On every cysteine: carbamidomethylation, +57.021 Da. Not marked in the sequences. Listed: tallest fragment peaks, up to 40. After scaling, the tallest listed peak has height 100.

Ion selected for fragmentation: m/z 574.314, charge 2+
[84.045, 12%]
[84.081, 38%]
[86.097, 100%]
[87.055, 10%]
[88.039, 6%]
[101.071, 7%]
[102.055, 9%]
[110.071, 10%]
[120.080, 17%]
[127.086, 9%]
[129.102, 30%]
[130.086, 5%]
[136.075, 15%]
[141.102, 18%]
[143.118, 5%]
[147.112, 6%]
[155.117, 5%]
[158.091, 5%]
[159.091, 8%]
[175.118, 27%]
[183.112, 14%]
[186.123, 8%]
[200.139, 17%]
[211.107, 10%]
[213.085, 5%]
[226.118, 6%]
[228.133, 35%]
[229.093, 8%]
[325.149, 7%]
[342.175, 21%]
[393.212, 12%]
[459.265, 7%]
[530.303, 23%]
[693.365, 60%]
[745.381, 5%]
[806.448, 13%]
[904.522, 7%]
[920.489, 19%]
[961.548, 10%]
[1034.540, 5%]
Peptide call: LNNIYANGLR, probability 99%
Calculated monoisotopic mass: 1146.6146 Da
Source protein: Glutathione reductase (PTTT1_LOCUS31322, A0A8J9SQ58)
Location: 99-108
Organism: Phaeodactylum tricornutum
Observed mass: 1146.613 Da
Peak assignments:
[84.045, 12%] = n/a
[84.081, 38%] = n/a
[86.097, 100%] = L/I immonium
[87.055, 10%] = N immonium
[88.039, 6%] = n/a
[101.071, 7%] = n/a
[102.055, 9%] = n/a
[110.071, 10%] = n/a
[120.080, 17%] = n/a
[127.086, 9%] = n/a
[129.102, 30%] = n/a
[130.086, 5%] = n/a
[136.075, 15%] = Y immonium
[141.102, 18%] = n/a
[143.118, 5%] = n/a
[147.112, 6%] = n/a
[155.117, 5%] = n/a
[158.091, 5%] = y(1)-NH3
[159.091, 8%] = n/a
[175.118, 27%] = y(1)
[183.112, 14%] = n/a
[186.123, 8%] = n/a
[200.139, 17%] = a(2)
[211.107, 10%] = b(2)-NH3
[213.085, 5%] = n/a
[226.118, 6%] = n/a
[228.133, 35%] = b(2)
[229.093, 8%] = int(NN)
[325.149, 7%] = b(3)-NH3
[342.175, 21%] = b(3)
[393.212, 12%] = n/a
[459.265, 7%] = y(4)
[530.303, 23%] = y(5)
[693.365, 60%] = y(6)
[745.381, 5%] = n/a
[806.448, 13%] = y(7)
[904.522, 7%] = n/a
[920.489, 19%] = y(8)
[961.548, 10%] = n/a
[1034.540, 5%] = y(9)

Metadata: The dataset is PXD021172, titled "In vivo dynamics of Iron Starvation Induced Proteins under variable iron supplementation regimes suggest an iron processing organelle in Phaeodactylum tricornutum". In terms of species, the sample is from Phaeodactylum tricornutum. Recorded for this sample: material: cells. Digest: trypsin. Instrument of acquisition: Q Exactive Plus.